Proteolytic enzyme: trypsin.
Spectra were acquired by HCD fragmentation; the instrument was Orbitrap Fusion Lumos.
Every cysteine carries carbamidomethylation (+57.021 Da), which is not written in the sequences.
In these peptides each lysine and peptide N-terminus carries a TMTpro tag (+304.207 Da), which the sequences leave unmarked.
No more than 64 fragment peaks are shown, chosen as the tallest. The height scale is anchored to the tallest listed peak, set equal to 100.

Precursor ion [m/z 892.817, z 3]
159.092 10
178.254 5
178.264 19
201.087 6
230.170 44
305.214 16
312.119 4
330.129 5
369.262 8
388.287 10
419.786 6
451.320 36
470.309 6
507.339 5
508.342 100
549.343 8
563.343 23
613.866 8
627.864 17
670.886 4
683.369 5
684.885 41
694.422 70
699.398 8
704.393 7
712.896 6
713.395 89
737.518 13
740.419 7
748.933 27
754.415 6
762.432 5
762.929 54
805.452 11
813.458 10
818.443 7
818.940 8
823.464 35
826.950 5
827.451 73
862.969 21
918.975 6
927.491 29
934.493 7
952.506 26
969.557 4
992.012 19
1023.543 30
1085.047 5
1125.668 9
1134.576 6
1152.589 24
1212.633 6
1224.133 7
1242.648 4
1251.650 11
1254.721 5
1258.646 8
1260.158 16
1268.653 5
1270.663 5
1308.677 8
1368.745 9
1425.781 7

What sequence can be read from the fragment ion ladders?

Since the precursor at m/z 892.817 has charge 3+, its neutral mass is 2675.429 Da.

The y series goes from the C-terminus, and its starting value is water plus a proton (19.018):
y1 451.320: +432.302 = K(+304.21)
y2 508.342: +57.022 = G
y3 694.422: +186.080 = W
y4 823.464: +129.042 = E
y5 952.506: +129.042 = E
y6 1023.543: +71.037 = A
y7 1152.589: +129.046 = E
y8 1251.650: +99.061 = V
y9 1308.677: +57.027 = G
Subtract the last y ion from the whole peptide (MH+): 1367.76 = residues not identified by this step

b series, read from the N-terminus, starting from a proton (1.007):
b1 737.518: +736.511 = K(+304.21) with the terminal +304.21
b? 1125.668: +388.150 = residues not identified by this step
b? 1254.721: +129.053 = E
b? 1425.781: +171.060 = a gap, perhaps G + N

Given the precursor mass, the b ion at 1254.721 and the y ion at 1308.677 break bonds that are 114.05 apart: N

Putting the steps together: K<gap 388.150>ENGVEAEEWGK. This is not a full sequence.

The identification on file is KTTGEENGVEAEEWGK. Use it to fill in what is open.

Gap 388.150 -> TTGE (388.159)
The peptide's calculated mass is 2675.422 Da.

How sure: 99%
Peak labels: W immonium = 159.09; internal EA = 201.09; whole tag = 305.21; internal EAE-H2O = 312.12; internal EAE = 330.13; b1(2+) = 369.26; b2(2+) = 419.79; y1 = 451.32; b3(2+) = 470.31; y2 = 508.34; b5(2+) = 563.34; b6(2+) = 627.86; b7(2+) = 684.89; y3 = 694.42; b8-H2O(2+) = 704.39; b8(2+) = 713.40; b1 = 737.52; b9-NH3(2+) = 754.42; b9(2+) = 762.93; y4-H2O = 805.45; b10-H2O(2+) = 818.44; b10-NH3(2+) = 818.94; y4 = 823.46; b10(2+) = 827.45; b11(2+) = 862.97; b12-NH3(2+) = 918.98; b12(2+) = 927.49; y5-H2O = 934.49; y5 = 952.51; b13(2+) = 992.01; y6 = 1023.54; b14(2+) = 1085.05; b5 = 1125.67; y7-H2O = 1134.58; y7 = 1152.59; y8 = 1251.65; b6 = 1254.72; y9 = 1308.68; b8 = 1425.78